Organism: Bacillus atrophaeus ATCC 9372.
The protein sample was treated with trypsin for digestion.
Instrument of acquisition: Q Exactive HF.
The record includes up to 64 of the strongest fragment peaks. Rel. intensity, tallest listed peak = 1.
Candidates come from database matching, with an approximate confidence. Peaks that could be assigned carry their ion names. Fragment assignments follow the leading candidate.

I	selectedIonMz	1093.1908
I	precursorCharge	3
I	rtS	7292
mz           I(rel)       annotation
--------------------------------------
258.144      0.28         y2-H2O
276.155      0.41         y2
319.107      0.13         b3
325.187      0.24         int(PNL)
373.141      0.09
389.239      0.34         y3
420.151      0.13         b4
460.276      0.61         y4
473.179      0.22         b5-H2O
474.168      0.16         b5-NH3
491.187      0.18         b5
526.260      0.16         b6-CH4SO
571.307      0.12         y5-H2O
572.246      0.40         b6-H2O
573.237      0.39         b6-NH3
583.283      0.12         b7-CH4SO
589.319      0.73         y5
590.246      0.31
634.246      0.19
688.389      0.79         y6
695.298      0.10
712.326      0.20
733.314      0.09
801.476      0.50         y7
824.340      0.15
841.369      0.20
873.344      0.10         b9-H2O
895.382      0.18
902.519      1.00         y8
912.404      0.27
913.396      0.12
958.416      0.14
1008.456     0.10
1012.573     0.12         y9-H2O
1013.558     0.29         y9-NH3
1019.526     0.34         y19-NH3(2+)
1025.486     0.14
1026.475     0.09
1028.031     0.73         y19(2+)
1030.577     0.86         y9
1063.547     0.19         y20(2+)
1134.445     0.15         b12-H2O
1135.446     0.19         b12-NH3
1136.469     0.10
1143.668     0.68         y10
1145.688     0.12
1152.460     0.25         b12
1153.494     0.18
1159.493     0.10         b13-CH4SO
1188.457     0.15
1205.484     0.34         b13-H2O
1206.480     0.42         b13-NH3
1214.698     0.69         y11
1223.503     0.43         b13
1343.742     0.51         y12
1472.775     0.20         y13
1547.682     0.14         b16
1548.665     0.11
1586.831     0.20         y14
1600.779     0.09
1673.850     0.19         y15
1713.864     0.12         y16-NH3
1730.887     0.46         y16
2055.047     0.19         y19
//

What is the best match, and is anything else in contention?
GM[Oxidation]NTAVGDEGGFAPNLGSNEEALQTIVEAIEK (confidence 0.99)

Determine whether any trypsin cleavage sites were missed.
No missed cleavages.